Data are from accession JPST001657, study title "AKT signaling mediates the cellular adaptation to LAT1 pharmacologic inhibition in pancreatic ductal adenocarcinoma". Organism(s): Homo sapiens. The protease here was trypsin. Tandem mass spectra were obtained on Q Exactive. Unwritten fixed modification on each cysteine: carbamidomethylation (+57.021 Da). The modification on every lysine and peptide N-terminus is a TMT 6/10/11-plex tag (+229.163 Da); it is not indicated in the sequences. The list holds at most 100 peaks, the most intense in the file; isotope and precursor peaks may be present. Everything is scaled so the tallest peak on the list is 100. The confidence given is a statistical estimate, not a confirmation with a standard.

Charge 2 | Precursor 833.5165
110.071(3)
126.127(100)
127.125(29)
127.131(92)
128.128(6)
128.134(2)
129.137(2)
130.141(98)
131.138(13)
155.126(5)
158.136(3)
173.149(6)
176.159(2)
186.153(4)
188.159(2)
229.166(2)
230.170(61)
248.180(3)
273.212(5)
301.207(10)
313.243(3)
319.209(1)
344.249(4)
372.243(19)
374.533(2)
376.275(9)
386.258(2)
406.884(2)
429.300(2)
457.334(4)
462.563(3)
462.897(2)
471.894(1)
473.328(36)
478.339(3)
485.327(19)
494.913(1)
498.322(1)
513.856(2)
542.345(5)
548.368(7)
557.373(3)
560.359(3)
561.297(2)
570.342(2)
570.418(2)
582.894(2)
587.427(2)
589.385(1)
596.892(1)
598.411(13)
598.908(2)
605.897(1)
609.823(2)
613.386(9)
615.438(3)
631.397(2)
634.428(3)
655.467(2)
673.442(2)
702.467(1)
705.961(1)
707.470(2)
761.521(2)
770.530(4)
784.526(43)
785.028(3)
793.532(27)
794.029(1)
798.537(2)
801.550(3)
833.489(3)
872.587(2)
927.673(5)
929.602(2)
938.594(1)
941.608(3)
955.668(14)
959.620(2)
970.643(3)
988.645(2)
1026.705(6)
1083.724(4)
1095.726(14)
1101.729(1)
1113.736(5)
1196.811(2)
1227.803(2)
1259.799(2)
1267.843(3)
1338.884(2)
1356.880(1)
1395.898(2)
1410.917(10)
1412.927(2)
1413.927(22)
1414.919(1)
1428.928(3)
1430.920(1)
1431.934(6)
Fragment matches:
y(1) 376.275
y(2) 473.328
b(1) 301.207
b(2) 372.243
b(3) 485.327
b(4) 598.411
b(5) 955.668
b(5)^2 478.339
b(6) 1026.705
b(6)^2 513.856
y(3)-H3PO4 542.345
y(4)-H3PO4 613.386
y(5)-H3PO4 970.643
y(6)-H3PO4 1083.724
y(7)-H3PO4 1196.811
y(8)-H3PO4 1267.843
y(8)-H3PO4^2 634.428
b(7)-H3PO4 1095.726
b(7)-H3PO4^2 548.368
b(8)-H3PO4^2 596.892
a(1) 273.212
a(2) 344.249
a(3) 457.334
a(4) 570.418
a(5) 927.673
p-H3PO4^2 784.526
int(KA) 429.300
int(ALLK) 655.467
tag ion 230.170
reporter ion 126.127
reporter ion 127.125
reporter ion 127.131
reporter ion 128.128
reporter ion 128.134
reporter ion 129.137
reporter ion 130.141
reporter ion 131.138
p-H3PO4^2 isotope 785.028
Peptide call: AALLKAS(+79.97)PK
Estimated confidence: 99%
PTMs: phosphorylation on S7
Chemical formula: C65[13C]12H136N14[15N]3O20P
Calculated monoisotopic mass: 1665.0199 Da
Precursor error: -0.9 ppm
Cleavages seen: 8 of 8
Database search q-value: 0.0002
Precursor neutral mass: 1665.018 Da